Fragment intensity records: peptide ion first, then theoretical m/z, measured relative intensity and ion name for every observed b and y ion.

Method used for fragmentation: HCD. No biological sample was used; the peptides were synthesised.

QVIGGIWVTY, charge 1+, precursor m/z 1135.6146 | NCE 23
```text
	mz 954.541 intensity 522 = b9
	mz 908.488 intensity 198 = y8
	mz 853.493 intensity 999 = b8
	mz 795.404 intensity 142 = y7
	mz 754.425 intensity 432 = b7
	mz 738.382 intensity 26 = y6
	mz 681.361 intensity 22 = y5
	mz 568.345 intensity 445 = b6
	mz 568.277 intensity 81 = y4
	mz 455.261 intensity 109 = b5
	mz 398.240 intensity 16 = b4
	mz 382.197 intensity 13 = y3
	mz 341.218 intensity 36 = b3
	mz 283.129 intensity 29 = y2
	mz 228.134 intensity 21 = b2
```

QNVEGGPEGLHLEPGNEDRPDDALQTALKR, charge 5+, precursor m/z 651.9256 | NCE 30
```text
	mz 1138.075 intensity 54 = y20^2
	mz 1069.545 intensity 128 = y19^2
	mz 1015.589 intensity 35 = y9
	mz 1013.003 intensity 126 = y18^2
	mz 972.148 intensity 48 = y27^3
	mz 948.482 intensity 490 = y17^2
	mz 929.134 intensity 161 = y26^3
	mz 910.126 intensity 58 = y25^3
	mz 900.562 intensity 45 = y8
	mz 899.956 intensity 123 = y16^2
	mz 891.119 intensity 95 = y24^3
	mz 871.445 intensity 61 = y15^2
	mz 829.525 intensity 43 = y7
	mz 815.754 intensity 98 = y22^3
	mz 814.424 intensity 27 = y14^2
	mz 786.019 intensity 18 = b22^3
	mz 759.052 intensity 159 = y20^3
	mz 749.902 intensity 82 = y13^2
	mz 729.355 intensity 17 = b14^2
	mz 716.441 intensity 541 = y6
	mz 692.389 intensity 87 = y12^2
	mz 632.657 intensity 259 = y17^3
	mz 600.306 intensity 18 = y16^3
	mz 588.383 intensity 999 = y5
	mz 508.298 intensity 20 = y9^2
	mz 500.271 intensity 43 = y13^3
	mz 487.335 intensity 440 = y4
	mz 471.220 intensity 15 = b4
	mz 461.928 intensity 20 = y12^3
	mz 450.785 intensity 45 = y8^2
	mz 416.298 intensity 272 = y3
	mz 415.266 intensity 54 = y7^2
	mz 358.724 intensity 72 = y6^2
	mz 342.177 intensity 100 = b3
	mz 303.214 intensity 106 = y2
	mz 294.695 intensity 124 = y5^2
	mz 244.171 intensity 67 = y4^2
	mz 243.109 intensity 237 = b2
	mz 175.119 intensity 285 = y1
```

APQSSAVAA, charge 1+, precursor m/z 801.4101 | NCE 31
```text
	mz 730.373 intensity 197 = y8
	mz 712.362 intensity 426 = b8
	mz 641.325 intensity 999 = b7
	mz 542.257 intensity 928 = b6
	mz 471.220 intensity 765 = b5
	mz 384.188 intensity 566 = b4
	mz 297.156 intensity 355 = b3
	mz 169.097 intensity 205 = b2
```

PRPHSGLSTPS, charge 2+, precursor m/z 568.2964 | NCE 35
```text
	mz 933.490 intensity 47 = b9
	mz 832.442 intensity 36 = b8
	mz 745.410 intensity 154 = b7
	mz 632.326 intensity 97 = b6
	mz 488.273 intensity 91 = b4
	mz 467.249 intensity 36 = b9^2
	mz 416.725 intensity 100 = b8^2
	mz 373.209 intensity 161 = b7^2
	mz 316.667 intensity 183 = b6^2
	mz 254.161 intensity 181 = b2
	mz 203.103 intensity 999 = y2
```

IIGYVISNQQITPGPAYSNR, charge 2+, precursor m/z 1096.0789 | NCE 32
```text
	mz 1964.982 intensity 17 = y18
	mz 1744.898 intensity 60 = y16
	mz 1645.829 intensity 184 = y15
	mz 1532.745 intensity 288 = y14
	mz 1445.713 intensity 111 = y13
	mz 1331.670 intensity 90 = y12
	mz 1203.612 intensity 126 = y11
	mz 1116.605 intensity 23 = b10
	mz 1075.553 intensity 172 = y10
	mz 988.546 intensity 31 = b9
	mz 962.469 intensity 479 = y9
	mz 861.421 intensity 999 = y8
	mz 860.488 intensity 16 = b8
	mz 764.369 intensity 61 = y7
	mz 707.347 intensity 66 = y6
	mz 659.413 intensity 29 = b6
	mz 546.329 intensity 157 = b5
	mz 539.257 intensity 59 = y4
	mz 447.260 intensity 79 = b4
	mz 376.194 intensity 85 = y3
	mz 289.162 intensity 37 = y2
	mz 284.197 intensity 112 = b3
	mz 227.175 intensity 91 = b2
	mz 175.119 intensity 40 = y1
```

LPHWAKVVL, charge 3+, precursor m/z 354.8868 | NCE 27
```text
	mz 852.509 intensity 49 = y7
	mz 832.483 intensity 38 = b7
	mz 733.414 intensity 51 = b6
	mz 715.450 intensity 354 = y6
	mz 605.319 intensity 29 = b5
	mz 529.371 intensity 101 = y5
	mz 475.285 intensity 999 = y8^2
	mz 466.279 intensity 128 = b8^2
	mz 458.334 intensity 52 = y4
	mz 426.758 intensity 545 = y7^2
	mz 416.745 intensity 69 = b7^2
	mz 367.211 intensity 25 = b6^2
	mz 348.203 intensity 66 = b3
	mz 330.239 intensity 21 = y3
	mz 231.170 intensity 228 = y2
	mz 174.605 intensity 21 = b3^2
	mz 132.102 intensity 238 = y1
```

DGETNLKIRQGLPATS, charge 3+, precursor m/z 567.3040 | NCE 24
```text
	mz 1027.553 intensity 19 = b9
	mz 797.931 intensity 470 = b15^2
	mz 747.407 intensity 999 = b14^2
	mz 711.889 intensity 23 = b13^2
	mz 699.907 intensity 25 = y13^2
	mz 663.362 intensity 421 = b12^2
	mz 630.273 intensity 41 = b6
	mz 545.293 intensity 31 = y6
	mz 514.280 intensity 95 = b9^2
	mz 403.146 intensity 23 = b4
	mz 375.187 intensity 97 = y4
	mz 302.098 intensity 19 = b3
	mz 207.098 intensity 319 = y2
	mz 173.056 intensity 18 = b2
	mz 106.050 intensity 335 = y1
```

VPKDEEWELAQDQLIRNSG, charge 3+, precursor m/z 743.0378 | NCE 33
```text
	mz 1214.649 intensity 148 = y11
	mz 1197.579 intensity 243 = b10
	mz 1126.542 intensity 212 = b9
	mz 1101.565 intensity 547 = y10
	mz 1030.528 intensity 710 = y9
	mz 1013.457 intensity 900 = b8
	mz 902.469 intensity 999 = y8
	mz 884.415 intensity 328 = b7
	mz 787.442 intensity 769 = y7
	mz 698.336 intensity 271 = b6
	mz 659.383 intensity 627 = y6
	mz 569.293 intensity 79 = b5
	mz 563.774 intensity 87 = b9^2
	mz 551.286 intensity 81 = y10^2
	mz 546.299 intensity 895 = y5
	mz 515.767 intensity 53 = y9^2
	mz 507.232 intensity 167 = b8^2
	mz 442.711 intensity 79 = b7^2
	mz 440.250 intensity 56 = b4
	mz 433.215 intensity 920 = y4
	mz 277.114 intensity 63 = y3
	mz 197.128 intensity 220 = b2
	mz 163.071 intensity 107 = y2
```

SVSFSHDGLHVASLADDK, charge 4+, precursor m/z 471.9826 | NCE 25
```text
	mz 818.425 intensity 52 = y8
	mz 732.857 intensity 163 = y14^2
	mz 719.360 intensity 293 = b14^2
	mz 719.357 intensity 293 = y7
	mz 689.341 intensity 48 = y13^2
	mz 648.320 intensity 80 = y6
	mz 620.812 intensity 29 = y12^2
	mz 599.964 intensity 51 = y17^3
	mz 566.941 intensity 999 = y16^3
	mz 537.930 intensity 62 = y15^3
	mz 488.907 intensity 99 = y14^3
	mz 478.246 intensity 14 = y9^2
	mz 448.204 intensity 19 = y4
	mz 262.140 intensity 139 = y2
	mz 187.108 intensity 126 = b2
	mz 147.113 intensity 41 = y1
```

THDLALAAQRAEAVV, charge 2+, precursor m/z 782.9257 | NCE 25
```text
	mz 1348.697 intensity 28 = b13
	mz 1326.738 intensity 187 = y13
	mz 1211.711 intensity 97 = y12
	mz 1148.617 intensity 27 = b11
	mz 1098.627 intensity 150 = y11
	mz 1077.580 intensity 27 = b10
	mz 1027.589 intensity 198 = y10
	mz 921.479 intensity 29 = b9
	mz 914.505 intensity 238 = y9
	mz 843.468 intensity 157 = y8
	mz 793.420 intensity 62 = b8
	mz 772.431 intensity 68 = y7
	mz 732.402 intensity 61 = y14^2
	mz 724.386 intensity 921 = b14^2
	mz 722.383 intensity 120 = b7
	mz 674.852 intensity 999 = b13^2
	mz 651.346 intensity 188 = b6
	mz 644.373 intensity 48 = y6
	mz 639.333 intensity 301 = b12^2
	mz 574.812 intensity 36 = b11^2
	mz 538.262 intensity 249 = b5
	mz 467.225 intensity 153 = b4
	mz 354.141 intensity 180 = b3
	mz 239.114 intensity 290 = b2
	mz 217.155 intensity 42 = y2
```

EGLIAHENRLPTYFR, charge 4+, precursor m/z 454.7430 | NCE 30
```text
	mz 796.435 intensity 28 = y6
	mz 758.905 intensity 76 = y12^2
	mz 702.363 intensity 460 = y11^2
	mz 683.351 intensity 157 = y5
	mz 666.844 intensity 399 = y10^2
	mz 598.315 intensity 744 = y9^2
	mz 586.298 intensity 53 = y4
	mz 562.974 intensity 85 = y14^3
	mz 543.967 intensity 62 = y13^3
	mz 533.793 intensity 241 = y8^2
	mz 506.272 intensity 465 = y12^3
	mz 485.251 intensity 111 = y3
	mz 476.772 intensity 8 = y7^2
	mz 468.577 intensity 922 = y11^3
	mz 444.898 intensity 999 = y10^3
	mz 342.179 intensity 27 = y5^2
	mz 322.187 intensity 108 = y2
	mz 243.129 intensity 8 = y3^2
	mz 187.071 intensity 12 = b2
	mz 175.119 intensity 75 = y1
```

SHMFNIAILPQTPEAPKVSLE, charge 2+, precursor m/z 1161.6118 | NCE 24
```text
	mz 1967.085 intensity 44 = y18
	mz 1820.016 intensity 37 = y17
	mz 1705.974 intensity 52 = y16
	mz 1650.831 intensity 58 = b15
	mz 1592.889 intensity 234 = y15
	mz 1579.794 intensity 30 = b14
	mz 1521.852 intensity 131 = y14
	mz 1408.768 intensity 445 = y13
	mz 1353.698 intensity 98 = b12
	mz 1295.684 intensity 999 = y12
	mz 1252.651 intensity 59 = b11
	mz 1088.085 intensity 107 = b20^2
	mz 1070.573 intensity 67 = y10
	mz 1031.543 intensity 37 = b19^2
	mz 1027.539 intensity 942 = b9
	mz 988.027 intensity 166 = b18^2
	mz 969.525 intensity 276 = y9
	mz 914.455 intensity 604 = b8
	mz 801.371 intensity 285 = b7
	mz 743.430 intensity 56 = y7
	mz 730.334 intensity 427 = b6
	mz 672.393 intensity 191 = y6
	mz 617.250 intensity 110 = b5
	mz 503.207 intensity 94 = b4
	mz 356.139 intensity 146 = b3
	mz 225.098 intensity 128 = b2
```

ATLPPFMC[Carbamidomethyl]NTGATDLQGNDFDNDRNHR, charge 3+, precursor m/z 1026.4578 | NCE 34
```text
	mz 1396.599 intensity 271 = y24^2
	mz 1348.072 intensity 427 = y23^2
	mz 1299.546 intensity 356 = y22^2
	mz 1226.012 intensity 310 = y21^2
	mz 1160.491 intensity 350 = y20^2
	mz 1080.476 intensity 198 = y19^2
	mz 1073.487 intensity 202 = y8
	mz 1023.455 intensity 235 = y18^2
	mz 972.931 intensity 308 = y17^2
	mz 926.419 intensity 153 = y7
	mz 908.901 intensity 121 = y15^2
	mz 811.392 intensity 289 = y6
	mz 800.864 intensity 663 = y13^2
	mz 680.293 intensity 138 = y11^2
	mz 582.322 intensity 397 = y4
	mz 537.247 intensity 450 = y8^2
	mz 426.221 intensity 251 = y3
	mz 406.200 intensity 511 = y6^2
	mz 312.178 intensity 171 = y2
	mz 291.665 intensity 240 = y4^2
	mz 175.119 intensity 999 = y1
	mz 173.092 intensity 139 = b2
```

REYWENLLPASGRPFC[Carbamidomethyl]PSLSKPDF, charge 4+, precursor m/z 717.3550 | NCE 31
```text
	mz 1294.614 intensity 20 = y11
	mz 1104.547 intensity 286 = b8
	mz 991.463 intensity 702 = b7
	mz 988.975 intensity 9 = b16^2
	mz 938.475 intensity 30 = y17^2
	mz 890.462 intensity 57 = y8
	mz 881.933 intensity 999 = y16^2
	mz 878.379 intensity 771 = b6
	mz 833.406 intensity 168 = y15^2
	mz 797.888 intensity 188 = y14^2
	mz 793.409 intensity 8 = y7
	mz 764.336 intensity 161 = b5
	mz 754.372 intensity 36 = y13^2
	mz 706.377 intensity 18 = y6
	mz 635.294 intensity 121 = b4
	mz 593.293 intensity 66 = y5
	mz 588.291 intensity 283 = y16^3
	mz 552.777 intensity 12 = b8^2
	mz 506.261 intensity 76 = y4
	mz 496.235 intensity 122 = b7^2
	mz 449.214 intensity 40 = b3
	mz 445.735 intensity 28 = y8^2
	mz 439.693 intensity 63 = b6^2
	mz 382.672 intensity 40 = b5^2
	mz 378.166 intensity 431 = y3
	mz 318.150 intensity 20 = b4^2
	mz 286.151 intensity 13 = b2
	mz 281.113 intensity 42 = y2
```